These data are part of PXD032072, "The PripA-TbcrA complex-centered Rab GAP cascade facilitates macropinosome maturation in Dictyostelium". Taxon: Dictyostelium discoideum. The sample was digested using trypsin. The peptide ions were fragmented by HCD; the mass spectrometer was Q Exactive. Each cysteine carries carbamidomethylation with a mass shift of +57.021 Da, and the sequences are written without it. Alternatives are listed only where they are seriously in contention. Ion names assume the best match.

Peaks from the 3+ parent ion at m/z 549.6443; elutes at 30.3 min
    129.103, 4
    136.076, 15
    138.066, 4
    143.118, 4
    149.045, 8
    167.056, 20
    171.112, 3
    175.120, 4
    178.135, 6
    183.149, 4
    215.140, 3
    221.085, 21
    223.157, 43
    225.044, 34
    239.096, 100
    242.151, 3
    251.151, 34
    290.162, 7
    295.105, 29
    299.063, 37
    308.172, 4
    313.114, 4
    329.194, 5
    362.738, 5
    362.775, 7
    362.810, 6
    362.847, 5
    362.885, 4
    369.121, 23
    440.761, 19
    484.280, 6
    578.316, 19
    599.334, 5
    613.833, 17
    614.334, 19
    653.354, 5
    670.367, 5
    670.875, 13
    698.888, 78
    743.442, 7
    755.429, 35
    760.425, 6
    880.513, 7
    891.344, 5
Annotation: 175.120 = y1 +R; 329.194 = y3 +PG; 599.334 = y6 +GGR; 670.367 = y7 +A; 880.513 = y9 +PL; 440.761 = y9^2; 484.280 = y10^2 +S; 578.316 = y12^2 +ST; 613.833 = y13^2 +A; 698.888 = y15^2 +GL; 755.429 = y16^2 +L; 251.151 = b2 +HL; 308.172 = b3 +G; 290.162 = b6^2 +LAS; 653.354 = y7-17; 223.157 = a2; 143.118 = int(LG-28); 171.112 = int(LG); 242.151 = int(GLA); 614.334 = y13^2 iso1
Peptide call: HLGLASTSPLAGGRPGR, secure
PTMs: none
Elemental formula: C70H119N25O21
Mass error: +6.0 ppm
Share of listed intensity explained: 46%
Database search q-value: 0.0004
Organism: Dictyostelium discoideum